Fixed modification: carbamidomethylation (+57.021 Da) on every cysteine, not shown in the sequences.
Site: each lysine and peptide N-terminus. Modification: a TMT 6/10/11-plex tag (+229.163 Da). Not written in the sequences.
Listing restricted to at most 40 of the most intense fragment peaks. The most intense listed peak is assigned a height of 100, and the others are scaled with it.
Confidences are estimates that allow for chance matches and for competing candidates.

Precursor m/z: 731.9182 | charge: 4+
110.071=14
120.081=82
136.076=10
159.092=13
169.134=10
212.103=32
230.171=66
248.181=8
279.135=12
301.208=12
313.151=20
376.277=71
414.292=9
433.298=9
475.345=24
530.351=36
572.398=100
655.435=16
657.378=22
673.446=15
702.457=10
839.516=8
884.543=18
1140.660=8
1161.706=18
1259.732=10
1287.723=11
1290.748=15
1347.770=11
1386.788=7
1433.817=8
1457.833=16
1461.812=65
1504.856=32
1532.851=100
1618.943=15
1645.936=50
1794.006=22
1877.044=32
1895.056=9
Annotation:
ion	m/z
y3	572.398
b10	1532.851
F immonium	120.081
y1	376.277
intact tag	230.171
b9	1461.812
b11	1645.936
a10	1504.856
internal PN	212.103
y2	475.345
b4	657.378
internal PNT	313.151
b6	1161.706
y6	884.543
y4-H2O	655.435
y4	673.446
b7	1290.748
b1	301.208
b8	1347.770
b2	414.292
a9	1433.817
Assignment: ALQDFKEGNAIFTFPNTPVK, almost certain
PTMs: only the fixed ones
Chemical formula: C128[13C]12H217N28[15N]3O36
Mass error: +0.7 ppm
Intensity explained: 75%
Bond coverage: 14 of 19
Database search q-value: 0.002
From protein: Sulfide:quinone oxidoreductase, mitochondrial (SQOR, Q9Y6N5)
Protein's organism: Homo sapiens
Observed mass: 2923.644 Da
Order taken from the database: Q3-D4, F5-K6, F12-F14, P15-N16

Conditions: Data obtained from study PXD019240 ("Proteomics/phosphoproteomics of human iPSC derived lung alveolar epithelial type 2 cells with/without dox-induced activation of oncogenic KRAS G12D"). Origin (species): Homo sapiens. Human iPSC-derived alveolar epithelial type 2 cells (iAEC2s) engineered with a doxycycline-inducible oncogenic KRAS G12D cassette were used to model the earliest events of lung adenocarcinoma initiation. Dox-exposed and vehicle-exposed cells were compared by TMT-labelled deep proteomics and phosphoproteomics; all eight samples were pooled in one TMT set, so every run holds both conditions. Sample conditions: strain: iPSC line with NKX2-1 GFP and SFTPC tdTomato reporters; material: iPSC-derived alveolar epithelial type 2 cells; genotype: doxycycline-inducible KRAS G12D in AAVS1; extract: whole proteome; tmt mix: doxycycline vs vehicle. Proteins were proteolysed with trypsin. Recorded on Q Exactive HF-X. Where isotope peaks gave a fragment's charge, it was converted to its singly charged m/z.